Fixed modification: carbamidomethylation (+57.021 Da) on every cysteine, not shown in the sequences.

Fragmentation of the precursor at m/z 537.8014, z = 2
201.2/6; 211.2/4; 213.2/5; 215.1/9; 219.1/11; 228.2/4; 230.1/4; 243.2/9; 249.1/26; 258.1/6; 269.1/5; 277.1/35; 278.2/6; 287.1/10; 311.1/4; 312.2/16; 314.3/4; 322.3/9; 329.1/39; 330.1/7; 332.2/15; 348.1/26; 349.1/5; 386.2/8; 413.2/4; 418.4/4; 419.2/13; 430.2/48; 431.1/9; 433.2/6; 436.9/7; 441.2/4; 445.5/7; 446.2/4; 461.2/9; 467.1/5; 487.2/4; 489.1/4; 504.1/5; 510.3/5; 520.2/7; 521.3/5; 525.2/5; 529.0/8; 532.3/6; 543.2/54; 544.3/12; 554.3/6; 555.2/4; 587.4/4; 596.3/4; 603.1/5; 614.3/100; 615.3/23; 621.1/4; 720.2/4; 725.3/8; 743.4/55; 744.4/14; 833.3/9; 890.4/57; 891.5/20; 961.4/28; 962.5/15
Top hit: IAFEALTPGR, probability 99%
Modifications: none | Molecular formula: C49H79N13O14 | Precursor error: +1.2 ppm | Protein match: Uncharacterized protein YdeI (ydeI, P96666) | Protein positions: 152-161 | Species: Bacillus subtilis | Measured neutral mass: 1073.588 Da
Interpreted peaks: y(6) = 614.3, y(8) = 890.4, y(7) = 743.4, y(5) = 543.2, y(4) = 430.2, y(3) = 329.1, y(9) = 961.4, y(6) iso1 = 615.3, y(8) iso1 = 891.5, y(3)-NH3 = 312.2, y(9) iso1 = 962.5, b(3) = 332.2, y(7) iso1 = 744.4, y(5) iso1 = 544.3, y(2)-NH3 = 215.1, y(4) iso1 = 431.1, b(4) = 461.2, precursor-H2O++ = 529.0, y(7)-H2O = 725.3, a(4) = 433.2, b(5) = 532.3, y(5)-H2O = 525.2, y(6)-H2O = 596.3, y(4)-NH3 = 413.2, y(3)-H2O = 311.1, b(3)-H2O = 314.3

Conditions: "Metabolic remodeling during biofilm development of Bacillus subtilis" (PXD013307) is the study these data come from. The sample analysed here came from Bacillus subtilis subsp. subtilis NCIB 3610 = ATCC 6051 = DSM 10. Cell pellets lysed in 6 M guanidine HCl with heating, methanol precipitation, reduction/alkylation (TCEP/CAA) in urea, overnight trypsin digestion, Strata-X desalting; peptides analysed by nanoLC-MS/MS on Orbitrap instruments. The sample: strain: NCIB 3610; material: pellicle biofilm cells; time: 32 h. Digestion protease: trypsin. The fragments were produced by HCD. Fragments were measured at unit resolution, so match them within 0.5 m/z.